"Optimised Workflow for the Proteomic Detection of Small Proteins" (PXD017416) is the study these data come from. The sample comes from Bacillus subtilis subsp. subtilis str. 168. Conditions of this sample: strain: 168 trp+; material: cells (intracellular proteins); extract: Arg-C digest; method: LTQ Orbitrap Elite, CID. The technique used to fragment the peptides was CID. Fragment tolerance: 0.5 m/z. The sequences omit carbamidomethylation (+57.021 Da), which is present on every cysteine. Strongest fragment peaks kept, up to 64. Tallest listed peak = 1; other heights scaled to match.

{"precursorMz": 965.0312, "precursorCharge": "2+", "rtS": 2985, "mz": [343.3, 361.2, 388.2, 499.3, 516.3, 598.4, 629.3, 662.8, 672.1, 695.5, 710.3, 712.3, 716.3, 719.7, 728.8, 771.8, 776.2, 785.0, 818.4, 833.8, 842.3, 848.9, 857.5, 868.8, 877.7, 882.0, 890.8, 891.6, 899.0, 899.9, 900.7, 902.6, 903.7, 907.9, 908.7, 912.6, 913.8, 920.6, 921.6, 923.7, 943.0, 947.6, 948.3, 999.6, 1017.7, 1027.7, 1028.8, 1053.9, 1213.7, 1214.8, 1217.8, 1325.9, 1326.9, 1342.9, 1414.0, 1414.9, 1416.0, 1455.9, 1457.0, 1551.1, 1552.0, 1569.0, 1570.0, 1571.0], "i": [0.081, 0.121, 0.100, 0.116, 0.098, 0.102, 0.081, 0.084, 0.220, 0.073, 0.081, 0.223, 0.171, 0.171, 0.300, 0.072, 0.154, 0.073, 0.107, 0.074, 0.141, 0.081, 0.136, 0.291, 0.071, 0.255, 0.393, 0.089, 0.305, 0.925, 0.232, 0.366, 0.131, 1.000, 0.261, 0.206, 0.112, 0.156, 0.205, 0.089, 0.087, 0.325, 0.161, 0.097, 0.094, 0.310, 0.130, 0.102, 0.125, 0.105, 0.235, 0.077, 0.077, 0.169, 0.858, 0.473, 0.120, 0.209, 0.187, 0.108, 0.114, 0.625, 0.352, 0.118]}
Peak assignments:
y3: 361.2
y6: 716.3
y8: 902.6
y9: 1017.7
y11: 1217.8
y13: 1414.0
y17^2: 907.9
b4: 388.2
b5: 516.3
b7: 712.3
b9: 912.6
b10: 1027.7
b12: 1213.7
b13: 1342.9
b13^2: 672.1
b14: 1455.9
b15: 1569.0
b15^2: 785.0
b17^2: 899.9
y3-H2O: 343.3
b5-NH3: 499.3
b7-NH3: 695.5
b13-NH3: 1325.9
b15-NH3: 1552.0
y9-H2O or a10: 999.6
y8 iso1: 903.7
b10 iso1: 1028.8
b12 iso1: 1214.8
b13-NH3 iso1: 1326.9
y13 iso1: 1414.9
b14 iso1: 1457.0
b15 iso1: 1570.0
First choice: DTGNKPVSLDSVELIKTL [0.99]
Calculated monoisotopic mass: 1928.0466 Da; Intensity explained: 62%; Backbone bonds with an ion: 11 of 17; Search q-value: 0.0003; From protein: General stress protein Ctc (ctc, P14194); Protein positions: 34-51; Observed mass: 1928.048 Da; Termini: one end was not made by the enzyme